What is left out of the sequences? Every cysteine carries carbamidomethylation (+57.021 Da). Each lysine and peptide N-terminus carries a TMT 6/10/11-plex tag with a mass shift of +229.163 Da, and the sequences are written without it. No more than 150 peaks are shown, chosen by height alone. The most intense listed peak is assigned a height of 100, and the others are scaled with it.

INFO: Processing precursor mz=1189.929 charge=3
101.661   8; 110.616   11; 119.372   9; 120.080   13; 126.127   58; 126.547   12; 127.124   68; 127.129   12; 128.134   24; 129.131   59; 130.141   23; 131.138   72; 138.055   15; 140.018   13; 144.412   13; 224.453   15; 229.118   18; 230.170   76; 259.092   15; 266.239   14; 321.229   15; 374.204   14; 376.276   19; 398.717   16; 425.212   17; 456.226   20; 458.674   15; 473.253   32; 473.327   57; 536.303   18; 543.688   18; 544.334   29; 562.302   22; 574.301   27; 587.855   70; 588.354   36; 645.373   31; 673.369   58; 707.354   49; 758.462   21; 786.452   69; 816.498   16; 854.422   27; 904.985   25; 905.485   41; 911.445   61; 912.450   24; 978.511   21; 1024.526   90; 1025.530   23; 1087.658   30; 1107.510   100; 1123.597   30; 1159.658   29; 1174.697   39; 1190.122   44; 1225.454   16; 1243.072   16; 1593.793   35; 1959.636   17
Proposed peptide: YAQDFGLVEEACFPYTGTDSPCKPK - very strong
Mods: only the fixed ones
Chemical formula: C152[13C]12H246N33[15N]3O48S2
Calculated monoisotopic mass: 3566.7670 Da
Matched intensity: 61%
Backbone bonds with an ion: 12 of 24
Protein match: Dipeptidyl peptidase 1 (CTSC, A0ABI7Y3X7)
Position in protein: 310-334
Neutral mass: 3566.765 Da
Peak annotations: 120.080 immonium F | 126.127 reporter ion | 127.124 reporter ion | 127.129 reporter ion | 128.134 reporter ion | 129.131 reporter ion | 130.141 reporter ion | 131.138 reporter ion | 229.118 internal-VE | 230.170 intact tag | 259.092 internal-EE | 376.276 y1 | 473.327 y2 | 544.334 y5(2+) | 587.855 y6(2+) | 588.354 y6(2+)+i | 645.373 y7(2+) | 707.354 b4 | 854.422 b5 | 904.985 y12(2+) | 905.485 y12(2+)+i | 911.445 b6 | 912.450 b6+i | 978.511 y13(2+) | 1024.526 b7 | 1025.530 b7+i | 1087.658 y5 | 1123.597 b8 | 1174.697 y6

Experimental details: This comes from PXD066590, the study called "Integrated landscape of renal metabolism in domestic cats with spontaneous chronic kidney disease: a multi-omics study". The biological source of the sample is Felis catus. The sample: material: kidney cortex. Cleaved with trypsin. The instrument in this experiment was Orbitrap Fusion Lumos.